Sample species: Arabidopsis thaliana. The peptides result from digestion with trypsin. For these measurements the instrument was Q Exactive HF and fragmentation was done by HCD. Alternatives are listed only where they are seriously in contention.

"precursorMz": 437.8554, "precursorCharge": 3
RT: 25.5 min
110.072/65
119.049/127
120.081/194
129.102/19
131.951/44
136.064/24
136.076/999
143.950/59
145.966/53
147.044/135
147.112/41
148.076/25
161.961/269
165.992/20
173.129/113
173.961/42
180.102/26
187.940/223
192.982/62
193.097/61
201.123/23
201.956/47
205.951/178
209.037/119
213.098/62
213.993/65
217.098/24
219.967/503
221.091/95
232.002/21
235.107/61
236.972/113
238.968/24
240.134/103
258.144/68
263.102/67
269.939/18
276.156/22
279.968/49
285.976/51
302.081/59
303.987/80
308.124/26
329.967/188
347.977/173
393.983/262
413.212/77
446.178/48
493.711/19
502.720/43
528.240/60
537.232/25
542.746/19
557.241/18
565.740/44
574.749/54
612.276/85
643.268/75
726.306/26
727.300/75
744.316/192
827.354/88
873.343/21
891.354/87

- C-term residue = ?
  Lysine, K.

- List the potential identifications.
  YGSLM[Oxidation]TDDHEK (confidence 0.99)

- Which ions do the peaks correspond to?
  147.11 y1 | 276.16 y2 | 413.21 y3 | 528.24 y4 | 643.27 y5 | 744.32 y6 | 891.35 y7 | 446.18 y7^2+ | 502.72 y8^2+ | 574.75 y10^2+ | 221.09 b2 | 308.12 b3 | 129.10 y1-18 | 258.14 y2-18 | 726.31 y6-18 | 827.35 y7-64 | 873.34 y7-18 | 493.71 y8-18^2+ | 537.23 y9-18^2+ | 542.75 y10-64^2+ | 565.74 y10-18^2+ | 193.10 a2 | 110.07 imm. H | 136.08 imm. Y

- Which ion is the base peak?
  The annotation at m/z 136.076 is imm. Y, which stands for the immonium ion of tyrosine.

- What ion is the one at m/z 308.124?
  The signal at m/z 308.124 is annotated b3: the first 3 residues (YGS), charge 1+.